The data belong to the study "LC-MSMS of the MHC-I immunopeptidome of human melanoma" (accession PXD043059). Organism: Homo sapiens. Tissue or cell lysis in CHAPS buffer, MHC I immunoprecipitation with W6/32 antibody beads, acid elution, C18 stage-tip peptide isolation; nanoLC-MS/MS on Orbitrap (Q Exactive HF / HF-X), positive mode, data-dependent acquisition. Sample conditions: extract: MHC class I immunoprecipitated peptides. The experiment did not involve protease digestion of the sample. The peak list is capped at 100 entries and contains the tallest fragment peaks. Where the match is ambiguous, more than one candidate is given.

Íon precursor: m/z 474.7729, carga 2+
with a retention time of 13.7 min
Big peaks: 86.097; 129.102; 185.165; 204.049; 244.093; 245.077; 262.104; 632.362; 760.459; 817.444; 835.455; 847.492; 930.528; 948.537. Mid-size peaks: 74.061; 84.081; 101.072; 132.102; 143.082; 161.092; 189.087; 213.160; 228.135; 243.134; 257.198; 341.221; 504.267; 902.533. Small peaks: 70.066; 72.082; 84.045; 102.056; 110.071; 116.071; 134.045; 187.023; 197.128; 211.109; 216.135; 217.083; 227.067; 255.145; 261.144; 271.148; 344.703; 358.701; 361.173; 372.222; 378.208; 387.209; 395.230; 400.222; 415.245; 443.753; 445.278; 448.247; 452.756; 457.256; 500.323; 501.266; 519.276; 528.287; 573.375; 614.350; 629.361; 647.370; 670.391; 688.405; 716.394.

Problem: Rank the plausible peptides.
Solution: TSKKKDEL 99%

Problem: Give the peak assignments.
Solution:
m/z 74.061: a1
m/z 84.045: Imm-E-H2O
m/z 84.081: Imm-K-NH3
m/z 86.097: Imm-L/I
m/z 102.056: Imm-E
m/z 132.102: y1
m/z 161.092: a2
m/z 189.087: b2
m/z 243.134: y2-H2O
m/z 261.144: y2
m/z 344.703: b6^2+
m/z 372.222: y6-NH3^2+
m/z 400.222: b7-H2O^2+
m/z 415.245: y7-H2O^2+
m/z 445.278: b4
m/z 500.323: int(KKKD)
m/z 501.266: int(KKDE)
m/z 504.267: y4
m/z 573.375: b5
m/z 614.350: y5-H2O
m/z 632.362: y5
m/z 670.391: b6-H2O
m/z 688.405: b6
m/z 760.459: y6
m/z 817.444: b7
m/z 847.492: y7
m/z 948.537: p

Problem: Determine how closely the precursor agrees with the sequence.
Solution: Calculation gives m/z 474.7717, hence an error of +2.6 ppm.